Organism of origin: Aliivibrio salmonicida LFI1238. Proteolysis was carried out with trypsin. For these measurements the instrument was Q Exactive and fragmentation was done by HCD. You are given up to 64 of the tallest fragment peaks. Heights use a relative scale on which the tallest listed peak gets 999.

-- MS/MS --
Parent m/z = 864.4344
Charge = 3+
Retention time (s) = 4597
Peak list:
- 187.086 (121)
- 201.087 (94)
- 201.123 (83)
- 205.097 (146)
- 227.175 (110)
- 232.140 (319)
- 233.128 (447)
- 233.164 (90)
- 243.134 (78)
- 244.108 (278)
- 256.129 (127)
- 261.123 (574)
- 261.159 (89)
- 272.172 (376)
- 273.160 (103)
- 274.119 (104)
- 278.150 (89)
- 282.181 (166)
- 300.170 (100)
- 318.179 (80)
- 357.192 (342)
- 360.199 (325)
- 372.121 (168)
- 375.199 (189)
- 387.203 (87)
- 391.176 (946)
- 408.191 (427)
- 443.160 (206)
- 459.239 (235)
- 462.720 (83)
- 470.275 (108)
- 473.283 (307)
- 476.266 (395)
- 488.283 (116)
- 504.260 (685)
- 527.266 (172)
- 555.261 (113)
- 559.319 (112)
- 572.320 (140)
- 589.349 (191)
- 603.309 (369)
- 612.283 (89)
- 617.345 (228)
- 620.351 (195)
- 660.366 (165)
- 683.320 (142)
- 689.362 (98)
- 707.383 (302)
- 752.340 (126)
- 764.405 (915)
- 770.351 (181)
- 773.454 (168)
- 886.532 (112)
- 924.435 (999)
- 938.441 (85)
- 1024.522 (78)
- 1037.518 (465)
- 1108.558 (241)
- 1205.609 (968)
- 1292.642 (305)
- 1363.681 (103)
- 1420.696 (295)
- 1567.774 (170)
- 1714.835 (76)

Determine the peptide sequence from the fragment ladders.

Neutral precursor mass: 2590.281 Da, from m/z 864.4344 at charge 3+.

Here is the y series, read from the C-terminus and starting from water plus a proton (19.018):
y2 232.140: +213.122 = a gap, perhaps G + R, or N + V
y3 360.199: +128.059 = Q
y4 473.283: +113.084 = L/I
y5 620.351: +147.068 = F
y6 707.383: +87.032 = S
y7 764.405: +57.022 = G
y8 924.435: +160.030 = C(+57.02)
y9 1037.518: +113.083 = L/I
y10 1108.558: +71.040 = A
y11 1205.609: +97.051 = P
y12 1292.642: +87.033 = S
y13 1363.681: +71.039 = A
y14 1420.696: +57.015 = G
y15 1567.774: +147.078 = F
y16 1714.835: +147.061 = F
Going from the last y ion to the whole peptide (MH+): 876.45 = a gap (residues unknown)

The b-ion series, read from the N-terminus, with a start of 1.007 (one proton):
b2 205.097: +204.090 = a gap, perhaps F + G
b3 391.176: +186.079 = W
b4 504.260: +113.084 = L/I
b5 617.345: +113.085 = L/I
b? 1024.522: +407.177 = a gap (residues unknown)

Across the two ladders, b 617.345 to the complement of y 1714.835: 260.12 = a gap, perhaps L/I + M(+15.99), or P + Y

Putting the steps together: {204.090}WLL{260.12}FFGASPALC(+57.02)GSFLQ{213.122}. This is not a full sequence. Read L as L or I.

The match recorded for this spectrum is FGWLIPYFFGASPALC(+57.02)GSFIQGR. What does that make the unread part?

The gap of 204.090 is FG, calculated 204.090.
The gap of 260.12 is PY, calculated 260.116.
The gap of 213.122 is GR, calculated 213.123.
Whole peptide: calculated 2590.283 Da, measured 2590.281.

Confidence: 99%
Identified fragments:
187.086,b2-H2O
205.097,b2
227.175,internal-LI
232.140,y2
233.128,internal-PY-CO
233.164,internal-FI-CO
244.108,internal-GW
256.129,internal-ASP
261.123,internal-PY
261.159,internal-FI
282.181,internal-PAL
300.170,internal-WL
357.192,internal-GWL
360.199,y3
391.176,b3
408.191,internal-PYF
462.720,y8++
470.275,internal-GWLI
473.283,y4
476.266,a4
504.260,b4
555.261,internal-PYFF
589.349,a5
603.309,y11++
612.283,internal-PYFFG
617.345,b5
620.351,y5
683.320,internal-PYFFGA
707.383,y6
764.405,y7
924.435,y8
1024.522,b8
1037.518,y9
1108.558,y10
1205.609,y11
1292.642,y12
1363.681,y13
1420.696,y14
1567.774,y15
1714.835,y16